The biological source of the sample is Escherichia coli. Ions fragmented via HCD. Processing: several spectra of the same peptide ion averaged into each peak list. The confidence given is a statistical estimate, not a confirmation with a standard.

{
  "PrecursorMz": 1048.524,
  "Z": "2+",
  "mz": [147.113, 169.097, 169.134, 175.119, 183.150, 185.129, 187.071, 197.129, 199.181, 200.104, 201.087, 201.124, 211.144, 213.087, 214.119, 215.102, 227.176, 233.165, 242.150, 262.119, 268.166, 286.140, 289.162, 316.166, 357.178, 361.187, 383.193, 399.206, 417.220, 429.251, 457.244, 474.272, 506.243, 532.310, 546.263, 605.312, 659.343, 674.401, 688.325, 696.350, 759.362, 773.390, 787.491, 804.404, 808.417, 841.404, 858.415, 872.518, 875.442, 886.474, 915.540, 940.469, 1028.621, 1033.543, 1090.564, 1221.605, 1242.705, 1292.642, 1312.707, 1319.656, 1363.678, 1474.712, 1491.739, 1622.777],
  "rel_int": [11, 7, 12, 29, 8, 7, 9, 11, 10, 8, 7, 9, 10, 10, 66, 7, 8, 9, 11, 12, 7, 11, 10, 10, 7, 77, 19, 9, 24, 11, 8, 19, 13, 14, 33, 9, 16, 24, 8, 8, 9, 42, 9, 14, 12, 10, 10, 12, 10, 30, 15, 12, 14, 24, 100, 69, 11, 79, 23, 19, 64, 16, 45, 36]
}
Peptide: VNFLMQAAMGFINIEQNR
Match probability: 99%
Modified residues: none
Protein match: Magnesium transport protein CorA (corA, P0ABI4)
Position in protein: 237-254
Order taken from the database: V1-N2
Assignments: 175.119 = y(1); 200.104 = int QA; 214.119 = b(2); 262.119 = int NF; 289.162 = y(2); 357.178 = int NIE; 361.187 = b(3); 399.206 = y(3)-H2O; 417.220 = y(3); 457.244 = b(4)-NH3; 474.272 = b(4); 506.243 = int NFLM; 546.263 = y(4); 605.312 = b(5); 659.343 = y(5); 773.390 = y(6); 804.404 = b(7); 858.415 = b(8)-NH3; 875.442 = b(8); 886.474 = y(7); 1033.543 = y(8); 1090.564 = y(9); 1221.605 = y(10); 1292.642 = y(11); 1363.678 = y(12); 1474.712 = y(13)-NH3; 1491.739 = y(13); 1622.777 = y(14)